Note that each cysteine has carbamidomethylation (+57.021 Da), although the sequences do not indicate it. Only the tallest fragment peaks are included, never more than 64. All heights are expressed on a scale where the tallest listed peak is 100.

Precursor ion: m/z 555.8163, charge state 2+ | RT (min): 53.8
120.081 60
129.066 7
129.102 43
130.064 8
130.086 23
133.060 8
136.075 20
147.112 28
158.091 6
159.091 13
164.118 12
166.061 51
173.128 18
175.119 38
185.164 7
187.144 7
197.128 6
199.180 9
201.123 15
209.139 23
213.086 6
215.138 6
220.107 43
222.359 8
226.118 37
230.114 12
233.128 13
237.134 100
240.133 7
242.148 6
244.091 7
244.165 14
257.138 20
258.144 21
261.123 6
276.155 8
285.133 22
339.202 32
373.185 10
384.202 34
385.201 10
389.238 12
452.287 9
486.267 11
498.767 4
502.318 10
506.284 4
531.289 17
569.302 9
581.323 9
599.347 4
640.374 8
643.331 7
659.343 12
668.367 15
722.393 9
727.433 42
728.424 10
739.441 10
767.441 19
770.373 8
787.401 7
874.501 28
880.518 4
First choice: VHFPQILEK
Assignment confidence: almost certain, 99%
PTMs: none
Molecular formula: C53H83N13O13
Precursor error: -4.8 ppm
Share of listed intensity explained: 46%
Order not fixed by the main ion series: P4-Q5
Assignments:
120.081 60 F immonium
129.066 7 ?
129.102 43 y1-H2O
130.064 8 ?
130.086 23 y1-NH3
133.060 8 ?
136.075 20 ?
147.112 28 y1
158.091 6 ?
159.091 13 ?
164.118 12 ?
166.061 51 ?
173.128 18 ?
175.119 38 ?
185.164 7 ?
187.144 7 ?
197.128 6 ?
199.180 9 ?
201.123 15 ?
209.139 23 a2
213.086 6 ?
215.138 6 ?
220.107 43 ?
222.359 8 ?
226.118 37 ?
230.114 12 ?
233.128 13 ?
237.134 100 b2
240.133 7 ?
242.148 6 ?
244.091 7 ?
244.165 14 ?
257.138 20 ?
258.144 21 y2-H2O
261.123 6 ?
276.155 8 y2
285.133 22 ?
339.202 32 internal PQI
373.185 10 internal FPQ
384.202 34 b3
385.201 10 ?
389.238 12 y3
452.287 9 internal PQIL
486.267 11 internal FPQI
498.767 4 ?
502.318 10 y4
506.284 4 y8 2+
531.289 17 ?
569.302 9 ?
581.323 9 ?
599.347 4 ?
640.374 8 ?
643.331 7 ?
659.343 12 ?
668.367 15 ?
722.393 9 b6
727.433 42 y6
728.424 10 ?
739.441 10 ?
767.441 19 ?
770.373 8 ?
787.401 7 ?
874.501 28 y7
880.518 4 ?
Probable second peptide in the scan: RPLDSVVLQQGLADR, charge 3, m/z 556.31; its peaks: 175.12 y1, 531.29 y5, 569.30 b5, 659.34 y6, 668.37 b6, 767.44 b7, 787.40 y7, 880.52 b8

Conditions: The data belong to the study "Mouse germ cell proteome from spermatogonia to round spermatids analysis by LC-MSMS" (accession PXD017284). Source species: Mus musculus. The sample: material: male germ cells; fraction: fraction 3. Protease: trypsin. Fragmentation: HCD; instrument: Q Exactive HF.